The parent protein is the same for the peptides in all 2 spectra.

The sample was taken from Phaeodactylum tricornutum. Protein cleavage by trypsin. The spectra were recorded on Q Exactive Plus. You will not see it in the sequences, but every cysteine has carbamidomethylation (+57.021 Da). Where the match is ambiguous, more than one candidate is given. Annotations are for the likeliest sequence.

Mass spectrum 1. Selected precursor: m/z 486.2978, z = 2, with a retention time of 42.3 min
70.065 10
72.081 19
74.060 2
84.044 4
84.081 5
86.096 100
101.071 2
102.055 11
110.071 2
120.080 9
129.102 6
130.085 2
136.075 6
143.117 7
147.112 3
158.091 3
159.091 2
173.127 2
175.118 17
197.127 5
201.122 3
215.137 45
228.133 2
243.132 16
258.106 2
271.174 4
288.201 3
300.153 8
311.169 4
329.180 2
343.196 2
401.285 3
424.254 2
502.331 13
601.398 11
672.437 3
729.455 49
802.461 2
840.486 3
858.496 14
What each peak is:
175.118	y1
288.201	y2
401.285	y3
502.331	y4
601.398	y5
672.437	y6
729.455	y7
858.496	y8
243.132	b2
300.153	b3
158.091	y1-NH3
271.174	y2-NH3
840.486	y8-H2O
215.137	a2
173.127	internal VT-CO
201.122	internal VT
228.133	internal GAV
258.106	internal EGA
329.180	internal GAVT
72.081	immonium V
74.060	immonium T
84.044	immonium E-H2O
86.096	immonium L/I
102.055	immonium E
Peptide call: LEGAVTLLR (very strong)

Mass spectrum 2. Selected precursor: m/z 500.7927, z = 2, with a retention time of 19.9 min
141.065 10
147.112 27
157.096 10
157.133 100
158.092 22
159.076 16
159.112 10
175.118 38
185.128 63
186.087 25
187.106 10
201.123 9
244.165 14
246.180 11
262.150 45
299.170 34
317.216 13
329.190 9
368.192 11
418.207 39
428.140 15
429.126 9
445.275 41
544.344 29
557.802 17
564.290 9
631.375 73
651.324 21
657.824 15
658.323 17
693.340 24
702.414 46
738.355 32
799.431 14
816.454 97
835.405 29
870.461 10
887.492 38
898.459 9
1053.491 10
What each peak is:
147.112	y1
246.180	y2
317.216	y3
445.275	y5
544.344	y6
631.375	y7
702.414	y8
816.454	y9
887.492	y10
185.128	b2
299.170	b3
799.431	y9-NH3
870.461	y10-NH3
157.133	a2
141.065	internal AS-H2O
157.096	internal VG
158.092	internal AN-CO
159.076	internal AS
159.112	internal SV-CO
186.087	internal AN
187.106	internal SV
Peptide call: LANASVGAAVK (very strong)
Apparently also in the isolation window: QSDDYKESVLPSSCTKR/4 at m/z 500.74, with y1 175.118, y4 564.290, y5 651.324, y6 738.355, y7 835.405

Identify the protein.
PX domain-containing protein (PHATRDRAFT_45401, B7FXK1).

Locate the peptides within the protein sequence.
LANASVGAAVK (563-573), LEGAVTLLR (613-621).

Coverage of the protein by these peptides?
The covered part amounts to 20 of 830 residues (2%).